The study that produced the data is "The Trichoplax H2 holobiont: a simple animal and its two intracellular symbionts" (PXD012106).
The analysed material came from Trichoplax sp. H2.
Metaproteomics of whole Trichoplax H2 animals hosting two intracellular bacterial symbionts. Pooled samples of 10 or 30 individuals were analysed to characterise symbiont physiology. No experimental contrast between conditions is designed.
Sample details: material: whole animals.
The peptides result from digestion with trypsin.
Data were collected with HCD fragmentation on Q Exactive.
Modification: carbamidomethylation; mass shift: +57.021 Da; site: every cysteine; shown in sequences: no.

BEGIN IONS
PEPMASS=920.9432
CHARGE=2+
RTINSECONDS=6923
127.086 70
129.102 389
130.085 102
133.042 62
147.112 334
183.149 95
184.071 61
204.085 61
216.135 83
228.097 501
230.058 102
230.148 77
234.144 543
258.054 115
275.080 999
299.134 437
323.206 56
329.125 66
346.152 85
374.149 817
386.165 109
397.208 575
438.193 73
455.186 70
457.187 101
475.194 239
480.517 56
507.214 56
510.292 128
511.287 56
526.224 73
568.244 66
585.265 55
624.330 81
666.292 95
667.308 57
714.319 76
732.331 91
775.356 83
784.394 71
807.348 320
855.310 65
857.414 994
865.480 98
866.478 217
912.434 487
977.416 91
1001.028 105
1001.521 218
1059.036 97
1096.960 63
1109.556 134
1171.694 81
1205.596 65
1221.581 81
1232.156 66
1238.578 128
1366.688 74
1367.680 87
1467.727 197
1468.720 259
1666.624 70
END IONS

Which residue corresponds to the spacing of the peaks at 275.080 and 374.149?
The step is 99.069; valine (V) has residue mass 99.068 and matches it.

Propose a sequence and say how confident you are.
  CNVTKEEDLQNLYSK - 99%

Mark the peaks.
147.112 -> y(1) +K; 234.144 -> y(2) +S; 397.208 -> y(3) +Y; 510.292 -> y(4) +L; 624.330 -> y(5) +N; 865.480 -> y(7) +LQ; 1109.556 -> y(9) +ED; 1238.578 -> y(10) +E; 1366.688 -> y(11) +K; 1467.727 -> y(12) +T; 275.080 -> b(2) +CN; 374.149 -> b(3) +V; 475.194 -> b(4) +T; 732.331 -> b(6) +KE; 666.292 -> b(11)^2+; 129.102 -> y(1)-18; 130.085 -> y(1)-17; 216.135 -> y(2)-18; 1221.581 -> y(10)-17; 258.054 -> b(2)-17; 457.187 -> b(4)-18; 714.319 -> b(6)-18; 133.042 -> a(1); 346.152 -> a(3); 912.434 -> precursor-17^2+; 230.148 -> internal TK; 1367.680 -> y(11) isotope; 1468.720 -> y(12) isotope

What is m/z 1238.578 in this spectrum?
What appears at m/z 1238.578 is y(10), namely the last 10 residues (EEDLQNLYSK), charge 1+.

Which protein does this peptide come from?
15-hydroxyprostaglandin dehydrogenase [NAD(+)] (TRIADDRAFT_37607, B3RVY5, Trichoplax adhaerens), residues 65 to 79.

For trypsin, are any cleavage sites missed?
1, after K5.

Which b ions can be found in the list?
b2, b3, b4, b6 and b11.